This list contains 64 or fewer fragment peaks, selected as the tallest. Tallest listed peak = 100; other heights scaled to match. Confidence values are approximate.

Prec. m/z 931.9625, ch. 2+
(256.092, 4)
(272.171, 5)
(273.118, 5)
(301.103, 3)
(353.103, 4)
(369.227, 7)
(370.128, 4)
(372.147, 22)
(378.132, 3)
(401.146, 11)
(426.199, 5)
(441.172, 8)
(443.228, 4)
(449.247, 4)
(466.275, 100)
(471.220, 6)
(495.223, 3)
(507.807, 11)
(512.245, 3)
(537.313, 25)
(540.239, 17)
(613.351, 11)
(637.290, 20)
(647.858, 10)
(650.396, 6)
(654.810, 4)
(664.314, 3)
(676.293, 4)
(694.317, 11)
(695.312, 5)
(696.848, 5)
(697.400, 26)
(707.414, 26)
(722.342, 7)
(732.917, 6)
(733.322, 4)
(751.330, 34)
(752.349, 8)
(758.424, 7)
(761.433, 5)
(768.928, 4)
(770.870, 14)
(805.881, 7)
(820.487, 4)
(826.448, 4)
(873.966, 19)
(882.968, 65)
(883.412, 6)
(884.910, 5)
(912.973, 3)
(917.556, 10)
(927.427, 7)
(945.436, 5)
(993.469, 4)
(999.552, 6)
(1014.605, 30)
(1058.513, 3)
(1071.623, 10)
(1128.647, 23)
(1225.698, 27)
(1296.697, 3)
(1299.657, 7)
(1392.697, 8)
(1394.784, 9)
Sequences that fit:
1. GGDAAVS[+79.9663]PGGPPLGLAPPPR 99%
Modifications: phosphorylation on S7
Elemental formula: C79H128N23O27P
Monoisotopic mass: 1861.9088 Da
Bond coverage: 13 of 19
Protein match: Hypermethylated in cancer 1 protein (HIC1, Q14526)
Position in protein: 360-379
Protein's organism: Homo sapiens
Order not shown by the fragments: G1-A5, P12-L13, P19-R20
Fragment matches: 272.17 y2, 369.23 y3, 372.15 b5, 449.25 y4-NH3, 466.28 y4, 471.22 b6, 507.81 y10^2, 537.31 y5, 540.24 b7-H3PO4, 613.35 y13^2, 637.29 b8-H3PO4, 647.86 y14-H3PO4^2, 650.40 y6, 694.32 b9-H3PO4, 696.85 y14^2, 697.40 y15-H3PO4^2, 707.41 y7, 732.92 y16-H3PO4^2, 751.33 b10-H3PO4, 882.97 parent-H3PO4^2, 917.56 y9, 945.44 b12-H3PO4, 1014.61 y10, 1058.51 b13-H3PO4, 1071.62 y11, 1128.65 y12, 1225.70 y13, 1299.66 b16-H3PO4, 1392.70 y14

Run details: The analysed material came from Homo sapiens. The enzyme used for digestion was trypsin. The instrument was autoflex.